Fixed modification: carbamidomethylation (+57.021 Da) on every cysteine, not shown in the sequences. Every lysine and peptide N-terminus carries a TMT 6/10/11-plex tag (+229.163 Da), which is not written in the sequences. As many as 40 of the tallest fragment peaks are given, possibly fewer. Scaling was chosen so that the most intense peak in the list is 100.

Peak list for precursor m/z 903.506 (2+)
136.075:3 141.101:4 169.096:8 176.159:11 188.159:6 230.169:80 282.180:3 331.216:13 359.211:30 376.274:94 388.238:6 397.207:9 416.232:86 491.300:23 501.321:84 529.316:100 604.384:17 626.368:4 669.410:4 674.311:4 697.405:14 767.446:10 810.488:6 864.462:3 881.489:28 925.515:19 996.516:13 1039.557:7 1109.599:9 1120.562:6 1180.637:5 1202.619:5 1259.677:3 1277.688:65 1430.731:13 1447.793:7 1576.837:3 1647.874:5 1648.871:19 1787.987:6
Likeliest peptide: EGIPALDNYLDK
Est. probability: 99%
Modifications: only the fixed ones
Intensity explained: 93%
Cleavages seen: 11 of 11
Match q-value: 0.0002
Measured neutral mass: 1804.997 Da
Order not shown by the fragments: none
Fragment ions:
mz,ion
136.075,imm(Y)
141.101,internal PA-CO
169.096,internal PA
230.169,intact tag
282.180,internal IPA
331.216,a1
359.211,b1
376.274,y1
388.238,a2
397.207,internal PALD
416.232,b2
491.300,y2
501.321,a3
529.316,b3
604.384,y3
626.368,b4
669.410,a5
674.311,internal PALDNY
697.405,b5
767.446,y4
810.488,b6
864.462,y5-NH3
881.489,y5
925.515,b7
996.516,y6
1039.557,b8
1109.599,y7
1180.637,y8
1202.619,b9
1259.677,y9-H2O
1277.688,y9
1430.731,b11
1447.793,y11

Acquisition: The sample was sourced from Nematostella vectensis. Recorded for this sample: material: decellularized mesoglea (extracellular matrix). The digestion used trypsin. Instrument = Q Exactive.